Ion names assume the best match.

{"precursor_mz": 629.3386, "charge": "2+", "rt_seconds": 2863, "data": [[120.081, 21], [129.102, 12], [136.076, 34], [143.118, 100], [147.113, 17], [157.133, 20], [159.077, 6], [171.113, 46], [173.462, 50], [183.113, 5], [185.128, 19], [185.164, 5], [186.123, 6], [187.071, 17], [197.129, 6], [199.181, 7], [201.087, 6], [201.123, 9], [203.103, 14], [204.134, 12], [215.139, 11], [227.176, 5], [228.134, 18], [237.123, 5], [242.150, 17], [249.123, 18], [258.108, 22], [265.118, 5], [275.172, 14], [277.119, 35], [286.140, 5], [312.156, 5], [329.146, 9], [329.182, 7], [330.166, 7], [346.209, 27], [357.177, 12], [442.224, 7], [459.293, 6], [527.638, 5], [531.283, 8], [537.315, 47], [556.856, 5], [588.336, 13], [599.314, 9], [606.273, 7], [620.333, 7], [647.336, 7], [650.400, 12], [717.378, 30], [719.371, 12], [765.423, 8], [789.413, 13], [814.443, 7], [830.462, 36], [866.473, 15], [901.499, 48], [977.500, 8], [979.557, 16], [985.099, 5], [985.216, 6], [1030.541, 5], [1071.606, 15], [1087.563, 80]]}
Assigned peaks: 129.102 [y1-H2O]; 143.118 [a2]; 147.113 [y1]; 157.133 [internal AL-CO]; 159.077 [internal GE-CO]; 171.113 [b2]; 185.128 [internal AL]; 186.123 [y2-H2O]; 187.071 [internal GE]; 201.087 [internal EA]; 204.134 [y2]; 228.134 [b3]; 258.108 [internal GEA]; 275.172 [y3]; 286.140 [internal VGE]; 329.182 [y4-NH3]; 346.209 [y4]; 357.177 [b4]; 459.293 [y5]; 588.336 [y6]; 620.333 [prec-H2O²⁺]; 717.378 [y7]; 830.462 [y8]; 901.499 [y9]; 1030.541 [y10]; 1087.563 [y11]
Best match: AVGEALEEIAAGK
Reliability: secure
Also possible: -
Molecular formula: C54H92N14O20
Calculated mass: 1256.6612 Da
Mass error: +1.1 ppm
Intensity explained: 55%
Bonds covered: 11 of 12
Precursor neutral mass: 1256.663 Da
Order not shown by the fragments: A1-V2
Apparently also in the isolation window: FELTDIPPAPR (2+), giving 277.119 [b2]; 537.315 [y5]; 606.273 [b5]; 650.400 [y6]; 765.423 [y7]; 866.473 [y8]; 979.557 [y9]

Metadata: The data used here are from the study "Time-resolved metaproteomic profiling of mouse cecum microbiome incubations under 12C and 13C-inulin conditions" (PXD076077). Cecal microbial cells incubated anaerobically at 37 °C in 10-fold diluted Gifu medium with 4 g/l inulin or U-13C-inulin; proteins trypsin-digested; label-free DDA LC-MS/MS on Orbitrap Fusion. The enzyme used for digestion was trypsin. Which instrument and fragmentation? Orbitrap Fusion and HCD.